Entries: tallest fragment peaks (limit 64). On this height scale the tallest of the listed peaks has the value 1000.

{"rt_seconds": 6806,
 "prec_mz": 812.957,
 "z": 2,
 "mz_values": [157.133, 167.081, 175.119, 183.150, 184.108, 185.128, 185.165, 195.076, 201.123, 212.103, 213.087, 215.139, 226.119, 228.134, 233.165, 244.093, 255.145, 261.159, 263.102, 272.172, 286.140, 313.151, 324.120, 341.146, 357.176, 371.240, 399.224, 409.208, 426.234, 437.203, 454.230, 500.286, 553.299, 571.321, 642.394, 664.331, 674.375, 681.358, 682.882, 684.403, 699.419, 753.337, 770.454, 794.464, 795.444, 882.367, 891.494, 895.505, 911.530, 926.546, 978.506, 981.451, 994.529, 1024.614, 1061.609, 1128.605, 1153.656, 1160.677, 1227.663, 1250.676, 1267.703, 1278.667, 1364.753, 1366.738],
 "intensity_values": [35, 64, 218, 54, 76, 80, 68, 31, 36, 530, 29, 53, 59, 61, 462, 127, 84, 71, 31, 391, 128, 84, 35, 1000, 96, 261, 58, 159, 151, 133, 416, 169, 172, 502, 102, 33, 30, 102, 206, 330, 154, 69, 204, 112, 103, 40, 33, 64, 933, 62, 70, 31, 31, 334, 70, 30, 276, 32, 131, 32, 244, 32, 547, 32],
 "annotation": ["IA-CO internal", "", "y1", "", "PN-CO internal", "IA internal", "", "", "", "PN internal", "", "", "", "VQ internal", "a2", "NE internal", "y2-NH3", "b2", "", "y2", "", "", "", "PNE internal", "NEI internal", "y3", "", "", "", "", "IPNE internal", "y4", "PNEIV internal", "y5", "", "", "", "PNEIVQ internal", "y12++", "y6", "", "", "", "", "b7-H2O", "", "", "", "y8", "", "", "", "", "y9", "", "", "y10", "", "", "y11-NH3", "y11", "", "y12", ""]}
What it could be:
* FIPNEIVQIAEVPR: 99%
Molecular formula: C75H121N19O21
Theoretical neutral mass: 1623.8984 Da
Share of listed intensity explained: 76%
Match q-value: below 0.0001
From protein: Acetoacetyl-CoA synthase (SPO1959, Q5LS11)
Residues: 594-607
Taxon: Ruegeria pomeroyi
Precursor neutral mass: 1623.899 Da

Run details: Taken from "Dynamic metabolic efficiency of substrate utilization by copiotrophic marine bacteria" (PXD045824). Organisms in this study: Alteromonas macleodii and Ruegeria pomeroyi DSS-3. Sample conditions: strain: DSS-3; material: cells; medium: acetate. Protease used: trypsin. MS used: Orbitrap Fusion.